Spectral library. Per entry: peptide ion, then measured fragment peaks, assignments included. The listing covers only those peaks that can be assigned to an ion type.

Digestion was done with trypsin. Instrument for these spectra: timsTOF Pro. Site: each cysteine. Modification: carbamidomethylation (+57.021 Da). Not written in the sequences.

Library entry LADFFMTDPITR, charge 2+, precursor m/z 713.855
300.159	24	b3
419.230	20	a4
426.189	3	internal-FFM
447.222	8	b4
481.209	3	internal-ADFF
486.305	44	y4
566.297	20	a5
594.296	12	b5
601.332	18	y5
702.380	100	y6
833.421	89	y7
980.490	63	y8
1127.558	14	y9
1242.591	20	y10
Estimated confidence: 99%